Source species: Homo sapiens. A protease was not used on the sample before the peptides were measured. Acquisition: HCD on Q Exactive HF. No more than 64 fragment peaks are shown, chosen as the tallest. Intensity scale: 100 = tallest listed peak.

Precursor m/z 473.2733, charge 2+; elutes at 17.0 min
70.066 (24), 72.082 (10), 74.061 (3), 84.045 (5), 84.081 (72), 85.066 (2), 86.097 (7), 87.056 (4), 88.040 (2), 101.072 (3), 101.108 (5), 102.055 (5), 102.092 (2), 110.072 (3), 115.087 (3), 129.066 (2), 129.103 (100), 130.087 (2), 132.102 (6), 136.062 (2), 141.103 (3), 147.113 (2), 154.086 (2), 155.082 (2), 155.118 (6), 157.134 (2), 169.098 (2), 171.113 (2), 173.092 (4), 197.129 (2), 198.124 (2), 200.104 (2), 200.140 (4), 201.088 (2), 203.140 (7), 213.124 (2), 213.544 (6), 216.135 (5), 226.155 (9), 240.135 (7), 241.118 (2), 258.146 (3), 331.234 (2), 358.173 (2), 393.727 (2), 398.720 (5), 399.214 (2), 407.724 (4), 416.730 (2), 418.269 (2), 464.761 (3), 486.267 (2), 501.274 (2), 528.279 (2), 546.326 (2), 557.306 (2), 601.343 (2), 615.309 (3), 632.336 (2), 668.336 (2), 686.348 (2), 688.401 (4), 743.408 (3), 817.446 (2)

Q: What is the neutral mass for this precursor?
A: The value is 944.532 Da, the product of (m/z − 1.00728) and 2.

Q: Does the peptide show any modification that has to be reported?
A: No, there is none to report.

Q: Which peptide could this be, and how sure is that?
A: KEAAGASKAL
Certainty: 0.99

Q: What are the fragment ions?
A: 132.102 = y_1; 203.140 = y_2; 331.234 = y_3; 418.269 = y_4; 546.326 = y_6; 688.401 = y_8; 817.446 = y_9; 258.146 = b_2; 528.279 = b_6; 615.309 = b_7; 743.408 = b_8; 407.724 = b_9++; 240.135 = b_2-H2O; 241.118 = b_2-NH3; 398.720 = b_9-H2O++; 399.214 = b_9-NH3++; 101.108 = a_1; 464.761 = prec-NH3++; 84.045 = Imm-E-H2O; 84.081 = Imm-K-NH3; 86.097 = Imm-L/I; 102.055 = Imm-E

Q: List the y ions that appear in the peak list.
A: y1, y2, y3, y4, y6, y8 and y9.

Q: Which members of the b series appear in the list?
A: b2, b6, b7, b8 and b9.

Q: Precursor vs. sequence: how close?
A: Error in ppm: +3.1 (calculated m/z 473.2718).

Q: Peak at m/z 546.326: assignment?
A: Peak at m/z 546.326, assigned y_6: the last 6 residues (GASKAL), charge 1+.